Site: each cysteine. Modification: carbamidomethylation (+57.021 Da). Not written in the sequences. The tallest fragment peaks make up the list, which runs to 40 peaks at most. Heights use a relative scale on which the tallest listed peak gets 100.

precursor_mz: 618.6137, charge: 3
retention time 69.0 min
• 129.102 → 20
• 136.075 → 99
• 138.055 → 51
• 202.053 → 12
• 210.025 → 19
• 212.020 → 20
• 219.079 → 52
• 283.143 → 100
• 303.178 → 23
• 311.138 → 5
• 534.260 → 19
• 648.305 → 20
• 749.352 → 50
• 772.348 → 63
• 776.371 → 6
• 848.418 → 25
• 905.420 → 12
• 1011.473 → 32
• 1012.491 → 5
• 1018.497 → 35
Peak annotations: Imm-Y at 136.075; a2 at 283.143; b2 at 311.138; y5 at 534.260; y6 at 648.305; y7 at 749.352; y14²⁺ at 772.348; y8 at 848.418; y9 at 1011.473
Candidates, best first:
1. FYSDSDKYVTNGSTNR (0.90)
PTMs: none
Elemental formula: C79H116N22O30
Precursor error: -1.9 ppm
Bond coverage: 6 of 15
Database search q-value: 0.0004
Protein match: Uncharacterized protein (PP_2292, Q88KJ8)
Location: 168-183
Protein's organism: Pseudomonas putida
Residues whose order the peaks leave open: F1-Y2, S3-K7, G12-R16

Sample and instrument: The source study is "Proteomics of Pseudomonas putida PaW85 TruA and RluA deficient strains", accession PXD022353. The biological source of the sample is Pseudomonas putida KT2440. Protein cleavage by trypsin. MS used: LTQ Orbitrap XL.